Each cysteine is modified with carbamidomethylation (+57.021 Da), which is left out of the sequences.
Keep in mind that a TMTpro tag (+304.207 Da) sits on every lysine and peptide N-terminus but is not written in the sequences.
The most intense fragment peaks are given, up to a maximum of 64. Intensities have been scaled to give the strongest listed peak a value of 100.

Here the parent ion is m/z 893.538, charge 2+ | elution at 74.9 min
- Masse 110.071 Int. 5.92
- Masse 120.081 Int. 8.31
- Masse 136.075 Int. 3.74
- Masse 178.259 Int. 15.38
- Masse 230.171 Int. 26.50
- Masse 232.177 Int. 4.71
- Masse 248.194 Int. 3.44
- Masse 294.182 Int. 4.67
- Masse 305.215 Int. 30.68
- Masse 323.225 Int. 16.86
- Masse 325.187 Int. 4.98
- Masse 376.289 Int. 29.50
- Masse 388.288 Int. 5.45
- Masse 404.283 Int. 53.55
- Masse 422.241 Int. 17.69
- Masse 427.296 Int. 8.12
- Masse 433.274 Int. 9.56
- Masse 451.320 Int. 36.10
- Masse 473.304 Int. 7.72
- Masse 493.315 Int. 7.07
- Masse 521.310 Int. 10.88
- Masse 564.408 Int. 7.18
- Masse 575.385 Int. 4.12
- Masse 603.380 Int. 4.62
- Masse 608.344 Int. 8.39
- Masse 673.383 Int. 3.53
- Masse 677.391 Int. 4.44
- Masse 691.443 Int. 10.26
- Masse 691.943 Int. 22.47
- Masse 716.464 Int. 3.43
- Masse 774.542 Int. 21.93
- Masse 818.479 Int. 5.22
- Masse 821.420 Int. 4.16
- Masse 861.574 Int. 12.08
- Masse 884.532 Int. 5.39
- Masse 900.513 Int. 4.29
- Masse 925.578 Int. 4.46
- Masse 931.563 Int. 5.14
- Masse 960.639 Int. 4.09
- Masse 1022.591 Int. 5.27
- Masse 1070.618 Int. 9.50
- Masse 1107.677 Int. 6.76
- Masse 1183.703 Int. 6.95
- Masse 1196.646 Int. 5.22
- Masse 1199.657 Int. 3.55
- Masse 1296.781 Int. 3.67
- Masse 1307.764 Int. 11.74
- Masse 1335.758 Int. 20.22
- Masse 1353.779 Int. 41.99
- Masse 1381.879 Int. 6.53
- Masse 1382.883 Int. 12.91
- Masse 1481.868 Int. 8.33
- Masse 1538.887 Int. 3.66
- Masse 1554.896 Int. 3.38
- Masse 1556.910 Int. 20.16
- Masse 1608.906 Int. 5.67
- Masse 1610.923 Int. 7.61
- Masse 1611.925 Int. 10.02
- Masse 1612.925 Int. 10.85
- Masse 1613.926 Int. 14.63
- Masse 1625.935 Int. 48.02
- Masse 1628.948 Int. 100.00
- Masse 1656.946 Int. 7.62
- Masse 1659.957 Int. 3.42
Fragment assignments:
- 451.320: y1 +K
- 673.383: y3 +AE[+21.9819]
- 900.513: y5 +NI
- 1070.618: y7 +GI
- 1183.703: y8 +L
- 1296.781: y9 +L
- 433.274: b1 +Q
- 603.380: b3 +GL
- 716.464: b4 +L
- 1335.758: b10
- 575.385: a3
- 1307.764: a10
- 884.532: p-H2O++
- 305.215: tag ion
First choice: QGLLGINIAEK plus a sodium ion in place of a proton (+21.982 Da), site not determined
Probability correct: 0.90
Other contenders: none close
Protein: Long-chain specific acyl-CoA dehydrogenase, mitochondrial (Acadl, P51174) | Organism: Mus musculus | Measured neutral mass: 1785.061 Da

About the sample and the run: Organism(s): Mus musculus. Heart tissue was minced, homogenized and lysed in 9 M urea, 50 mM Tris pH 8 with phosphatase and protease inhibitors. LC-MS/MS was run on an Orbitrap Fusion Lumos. Recorded for this sample: material: heart. For digestion, trypsin was used. Spectra were acquired by HCD fragmentation; the instrument was Orbitrap Fusion Lumos.